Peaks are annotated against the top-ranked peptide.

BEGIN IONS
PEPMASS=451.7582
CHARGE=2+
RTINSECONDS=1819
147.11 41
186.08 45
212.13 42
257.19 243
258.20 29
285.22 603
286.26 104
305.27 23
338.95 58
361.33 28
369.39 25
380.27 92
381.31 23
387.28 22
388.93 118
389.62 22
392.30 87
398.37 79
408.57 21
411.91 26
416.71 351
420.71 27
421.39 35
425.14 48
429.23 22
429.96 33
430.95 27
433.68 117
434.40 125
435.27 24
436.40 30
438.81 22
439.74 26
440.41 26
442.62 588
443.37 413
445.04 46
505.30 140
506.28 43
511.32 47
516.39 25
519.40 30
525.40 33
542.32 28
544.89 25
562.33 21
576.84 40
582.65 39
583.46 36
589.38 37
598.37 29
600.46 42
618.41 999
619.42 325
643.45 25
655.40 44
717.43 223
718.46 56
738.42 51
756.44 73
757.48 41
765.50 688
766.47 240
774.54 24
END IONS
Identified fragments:
* 147.11 = y1
* 305.27 = y3
* 392.30 = y4
* 505.30 = y5
* 618.41 = y6
* 765.50 = y7
* 285.22 = b2
* 398.37 = b3
* 511.32 = b4
* 598.37 = b5
* 655.40 = b6
* 756.44 = b7
* 600.46 = y6-H2O
* 380.27 = b3-H2O
* 738.42 = b7-H2O
* 257.19 = a2
* 442.62 = precursor-H2O 2+
* 381.31 = b3-H2O iso1
* 506.28 = y5 iso1
* 619.42 = y6 iso1
* 757.48 = b7 iso1
* 766.47 = y7 iso1
Peptide call: HFIISGTK (0.99)
PTMs: none
Theoretical neutral mass: 901.5022 Da
Intensity explained: 64%
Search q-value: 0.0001
From protein: LRAT domain-containing protein (A0A8W8NSX0)
Measured neutral mass: 901.502 Da

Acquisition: The specimen is from Magallana gigas. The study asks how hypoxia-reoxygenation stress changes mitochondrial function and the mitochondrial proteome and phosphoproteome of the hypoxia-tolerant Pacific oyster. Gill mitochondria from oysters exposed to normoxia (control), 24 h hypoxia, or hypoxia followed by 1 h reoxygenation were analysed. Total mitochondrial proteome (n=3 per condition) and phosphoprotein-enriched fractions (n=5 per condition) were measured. Conditions of this sample: material: gill mitochondria; extract: phosphoprotein-enriched mitochondrial proteins. Proteins were digested with trypsin. Ion dissociation was performed by CID. Fragment m/z values are accurate only to about 0.5.